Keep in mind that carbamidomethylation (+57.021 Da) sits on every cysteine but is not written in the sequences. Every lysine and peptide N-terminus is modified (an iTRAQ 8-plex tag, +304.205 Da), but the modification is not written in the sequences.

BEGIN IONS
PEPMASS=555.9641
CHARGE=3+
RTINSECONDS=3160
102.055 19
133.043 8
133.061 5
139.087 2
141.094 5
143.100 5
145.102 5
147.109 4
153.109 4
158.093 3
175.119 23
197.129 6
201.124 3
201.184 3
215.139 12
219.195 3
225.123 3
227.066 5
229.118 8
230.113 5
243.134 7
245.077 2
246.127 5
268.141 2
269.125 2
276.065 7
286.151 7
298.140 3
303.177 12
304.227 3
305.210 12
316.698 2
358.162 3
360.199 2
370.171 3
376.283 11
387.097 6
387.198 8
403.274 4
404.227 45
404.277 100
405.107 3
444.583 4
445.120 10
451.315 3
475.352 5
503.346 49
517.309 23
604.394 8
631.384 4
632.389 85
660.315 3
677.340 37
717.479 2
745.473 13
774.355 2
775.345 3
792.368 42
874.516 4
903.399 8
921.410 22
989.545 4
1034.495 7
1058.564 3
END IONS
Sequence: VVELEDCITQR, 99%
Mods: only the fixed ones
Molecular formula: C63[13C]7H120N19[15N]O24S
Precursor mass error: -0.3 ppm
Intensity explained: 88%
Bonds covered: 10 of 10
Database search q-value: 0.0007
Protein match: Golgin subfamily A member 4 (Golga4, Q5U4E6)
Location: 1561-1571
Measured neutral mass: 1664.870 Da
Assignments:
Imm-E	102.055
Imm-C(cam)	133.043
y1-NH3	158.093
y1	175.119
internal-IT-H2O	197.129
internal-VE-CO	201.124
internal-IT	215.139
internal-EL-H2O	225.123
internal-ED-H2O	227.066
internal-VE	229.118
internal-TQ	230.113
internal-EL	243.134
internal-ED	245.077
internal-DC	276.065
y2-NH3	286.151
y2	303.177
tag ion	305.210
internal-LED	358.162
a1	376.283
internal-EDC-H2O	387.097
y3-NH3	387.198
y3	404.227
b1	404.277
internal-EDC	405.107
a2	475.352
b2	503.346
y4	517.309
a3	604.394
b3	632.389
y5-NH3	660.315
y5	677.340
a4	717.479
b4	745.473
y6-H2O	774.355
y6-NH3	775.345
y6	792.368
b5	874.516
y7-H2O	903.399
y7	921.410
b6	989.545
y8	1034.495

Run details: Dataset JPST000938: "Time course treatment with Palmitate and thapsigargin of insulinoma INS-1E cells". Species of origin: Rattus rattus. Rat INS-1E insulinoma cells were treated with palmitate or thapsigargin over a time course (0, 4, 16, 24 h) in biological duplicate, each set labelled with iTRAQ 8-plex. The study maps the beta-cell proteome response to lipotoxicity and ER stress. The protease here was trypsin. Instrument: LTQ Orbitrap Velos (fragmentation by HCD).